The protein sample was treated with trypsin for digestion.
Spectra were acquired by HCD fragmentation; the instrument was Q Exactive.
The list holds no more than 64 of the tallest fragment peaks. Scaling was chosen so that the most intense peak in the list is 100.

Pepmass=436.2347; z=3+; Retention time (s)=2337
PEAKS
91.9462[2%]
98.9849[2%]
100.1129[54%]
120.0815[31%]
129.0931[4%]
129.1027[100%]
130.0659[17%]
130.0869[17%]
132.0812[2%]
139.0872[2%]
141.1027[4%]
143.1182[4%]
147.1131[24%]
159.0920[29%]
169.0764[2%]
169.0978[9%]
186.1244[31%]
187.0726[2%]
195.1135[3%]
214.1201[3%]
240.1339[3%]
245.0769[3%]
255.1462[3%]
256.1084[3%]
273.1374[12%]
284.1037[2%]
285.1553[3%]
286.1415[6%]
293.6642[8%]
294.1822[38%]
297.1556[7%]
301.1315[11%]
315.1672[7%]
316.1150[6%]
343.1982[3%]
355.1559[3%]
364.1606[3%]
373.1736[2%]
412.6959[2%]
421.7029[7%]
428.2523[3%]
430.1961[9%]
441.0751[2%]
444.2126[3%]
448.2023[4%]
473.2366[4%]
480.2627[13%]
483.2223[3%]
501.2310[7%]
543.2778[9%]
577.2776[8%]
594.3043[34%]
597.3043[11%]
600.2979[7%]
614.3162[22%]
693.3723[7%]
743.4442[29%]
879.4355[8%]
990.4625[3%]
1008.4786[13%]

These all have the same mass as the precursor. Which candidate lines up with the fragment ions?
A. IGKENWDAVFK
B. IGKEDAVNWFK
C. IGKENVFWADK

B (IGKEDAVNWFK). Compare the matched b and y ions: 6 for A, 11 for B and 5 for C.

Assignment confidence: 99%
Peaks accounted for: imm. F = 120.0815, y1-18 = 129.1027, y1-17 = 130.0869, b3-18^2+ = 141.1027, a2 = 143.1182, y1 = 147.1131, imm. W = 159.0920, internal-GK = 186.1244, internal-DA = 187.0726, internal-VN = 214.1201, internal-ED = 245.0769, internal-NW-28 = 273.1374, internal-AVN = 285.1553, internal-DAV = 286.1415, y2 = 294.1822, internal-GKE-18 = 297.1556, internal-NW = 301.1315, internal-GKE = 315.1672, internal-EDA = 316.1150, internal-KED = 373.1736, b4 = 428.2523, internal-GKED = 430.1961, internal-KEDA = 444.2126, internal-NWF = 448.2023, y3 = 480.2627, b5 = 543.2778, y4-17 = 577.2776, y4 = 594.3043, y10^2+ = 597.3043, b6 = 614.3162, y5 = 693.3723, y7 = 879.4355, y8-18 = 990.4625, y8 = 1008.4786